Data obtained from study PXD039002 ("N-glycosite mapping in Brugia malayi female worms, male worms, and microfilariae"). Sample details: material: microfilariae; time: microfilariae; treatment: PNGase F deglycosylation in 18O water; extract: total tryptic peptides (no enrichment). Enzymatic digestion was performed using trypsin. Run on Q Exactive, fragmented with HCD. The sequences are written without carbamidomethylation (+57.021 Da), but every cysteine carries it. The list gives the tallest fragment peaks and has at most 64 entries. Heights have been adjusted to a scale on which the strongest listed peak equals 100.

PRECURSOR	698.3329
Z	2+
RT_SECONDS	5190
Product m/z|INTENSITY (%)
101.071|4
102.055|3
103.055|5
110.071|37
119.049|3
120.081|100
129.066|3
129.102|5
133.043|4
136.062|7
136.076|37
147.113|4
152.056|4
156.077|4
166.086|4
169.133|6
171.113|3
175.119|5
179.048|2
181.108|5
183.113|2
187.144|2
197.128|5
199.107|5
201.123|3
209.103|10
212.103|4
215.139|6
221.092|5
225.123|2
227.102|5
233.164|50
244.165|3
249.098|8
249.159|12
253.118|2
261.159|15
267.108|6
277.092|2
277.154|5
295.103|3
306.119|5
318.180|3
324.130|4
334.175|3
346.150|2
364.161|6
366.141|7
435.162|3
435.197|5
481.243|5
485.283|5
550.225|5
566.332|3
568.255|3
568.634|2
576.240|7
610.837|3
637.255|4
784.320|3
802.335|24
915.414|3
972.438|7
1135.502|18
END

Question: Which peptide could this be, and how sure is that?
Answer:
1. FIYGLPEHADSF 99%

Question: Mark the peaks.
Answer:
m/z 166.086: y1
m/z 253.118: y2
m/z 576.240: y5
m/z 802.335: y7
m/z 915.414: y8
m/z 972.438: y9
m/z 1135.502: y10
m/z 568.255: y10 2+
m/z 261.159: b2
m/z 481.243: b4
m/z 784.320: y7-H2O
m/z 233.164: a2
m/z 171.113: internal GL
m/z 181.108: internal HA-CO
m/z 199.107: internal PE-CO
m/z 209.103: internal HA
m/z 221.092: internal YG
m/z 227.102: internal PE
m/z 249.098: internal EH-H2O
m/z 249.159: internal IY-CO
m/z 267.108: internal EH
m/z 277.154: internal IY
m/z 324.130: internal HAD
m/z 334.175: internal IYG
m/z 346.150: internal PEH-H2O
m/z 364.161: internal PEH
m/z 435.197: internal PEHA
m/z 550.225: internal PEHAD
m/z 637.255: internal PEHADS
m/z 102.055: immonium E
m/z 110.071: immonium H
m/z 120.081: immonium F
m/z 136.076: immonium Y